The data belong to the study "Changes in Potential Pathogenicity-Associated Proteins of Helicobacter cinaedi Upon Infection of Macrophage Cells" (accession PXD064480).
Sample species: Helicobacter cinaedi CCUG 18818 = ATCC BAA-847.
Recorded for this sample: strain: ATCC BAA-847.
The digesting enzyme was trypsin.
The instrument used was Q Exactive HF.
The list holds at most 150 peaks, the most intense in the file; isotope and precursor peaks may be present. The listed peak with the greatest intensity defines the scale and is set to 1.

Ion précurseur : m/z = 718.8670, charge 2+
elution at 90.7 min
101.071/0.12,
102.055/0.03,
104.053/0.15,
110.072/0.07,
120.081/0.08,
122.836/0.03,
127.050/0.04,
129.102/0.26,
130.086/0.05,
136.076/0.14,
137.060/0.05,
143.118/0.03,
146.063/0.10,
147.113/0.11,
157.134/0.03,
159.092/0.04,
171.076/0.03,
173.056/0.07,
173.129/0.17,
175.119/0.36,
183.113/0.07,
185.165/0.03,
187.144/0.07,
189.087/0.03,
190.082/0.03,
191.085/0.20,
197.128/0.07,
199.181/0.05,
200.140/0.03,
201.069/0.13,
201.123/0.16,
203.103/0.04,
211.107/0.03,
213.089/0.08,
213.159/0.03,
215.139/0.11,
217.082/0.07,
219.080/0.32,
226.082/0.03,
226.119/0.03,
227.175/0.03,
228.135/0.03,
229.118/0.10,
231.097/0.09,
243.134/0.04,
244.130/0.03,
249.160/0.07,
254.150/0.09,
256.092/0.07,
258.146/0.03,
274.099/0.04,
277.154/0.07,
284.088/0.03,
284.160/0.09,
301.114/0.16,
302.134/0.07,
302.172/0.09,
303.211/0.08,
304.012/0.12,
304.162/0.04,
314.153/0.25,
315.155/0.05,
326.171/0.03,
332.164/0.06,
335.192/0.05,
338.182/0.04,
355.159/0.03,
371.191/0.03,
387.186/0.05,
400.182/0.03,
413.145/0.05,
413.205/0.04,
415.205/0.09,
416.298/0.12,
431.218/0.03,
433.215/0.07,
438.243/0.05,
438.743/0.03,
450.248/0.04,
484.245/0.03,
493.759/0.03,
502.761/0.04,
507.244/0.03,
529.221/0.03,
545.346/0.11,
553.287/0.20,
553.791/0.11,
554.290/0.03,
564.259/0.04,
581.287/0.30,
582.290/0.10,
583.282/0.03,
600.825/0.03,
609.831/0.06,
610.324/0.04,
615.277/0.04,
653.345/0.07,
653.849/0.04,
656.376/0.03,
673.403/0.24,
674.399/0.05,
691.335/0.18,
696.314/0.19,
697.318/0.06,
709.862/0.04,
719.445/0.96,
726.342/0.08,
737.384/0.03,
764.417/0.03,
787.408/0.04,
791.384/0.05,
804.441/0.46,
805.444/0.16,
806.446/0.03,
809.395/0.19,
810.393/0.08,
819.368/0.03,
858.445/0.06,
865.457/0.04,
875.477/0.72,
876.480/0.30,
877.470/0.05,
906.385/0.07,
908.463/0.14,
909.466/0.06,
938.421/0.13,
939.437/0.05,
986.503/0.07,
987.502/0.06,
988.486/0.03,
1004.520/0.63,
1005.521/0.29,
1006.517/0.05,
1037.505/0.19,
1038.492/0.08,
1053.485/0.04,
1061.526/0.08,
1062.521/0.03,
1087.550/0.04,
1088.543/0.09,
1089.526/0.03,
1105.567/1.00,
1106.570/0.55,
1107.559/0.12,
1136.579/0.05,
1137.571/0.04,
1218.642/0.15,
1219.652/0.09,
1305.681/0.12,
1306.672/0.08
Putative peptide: MSITEAMQELKR
Match confidence: very high
PTMs: none
Calculated monoisotopic mass: 1435.7163 Da
Precursor error: +2.2 ppm
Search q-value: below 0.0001
From protein: Tyrosine--tRNA ligase (tyrS, A0AAI8MLB8)
Protein's organism: Helicobacter cinaedi
Neutral mass: 1435.719 Da
Order not shown by the fragments: none
Fragment annotation:
175.119,y1
303.211,y2
416.298,y3
545.346,y4
673.403,y5
804.441,y6
875.477,y7
438.243,y7²⁺
1004.520,y8
502.761,y8²⁺
1105.567,y9
553.287,y9²⁺
1218.642,y10
609.831,y10²⁺
1305.681,y11
653.345,y11²⁺
219.080,b2
332.164,b3
433.215,b4
656.376,y5-NH3
787.408,y6-NH3
858.445,y7-NH3
986.503,y8-H2O
493.759,y8-H2O²⁺
1087.550,y9-H2O
1088.543,y9-NH3
600.825,y10-H2O²⁺
201.069,b2-H2O
314.153,b3-H2O
415.205,b4-H2O
615.277,b6-H2O
191.085,a2
709.862,prec-H2O²⁺
173.129,int SI-CO
183.113,int SI-H2O
187.144,int IT-CO
197.128,int IT-H2O
201.123,int SI
203.103,int TE-CO
213.089,int TE-H2O
215.139,int IT
231.097,int TE
243.134,int EL
284.160,int SIT-H2O
302.134,int TEA
302.172,int SIT
371.191,int QEL
101.071,immonium Q
102.055,immonium E
104.053,immonium M
315.155,b3-H2O iso1
438.743,y7²⁺ iso1
553.791,y9²⁺ iso1
554.290,y9²⁺ iso2
653.849,y11²⁺ iso1
805.444,y6 iso1
806.446,y6 iso2
876.480,y7 iso1
987.502,y8-H2O iso1
1005.521,y8 iso1
1006.517,y8 iso2
1106.570,y9 iso1
1219.652,y10 iso1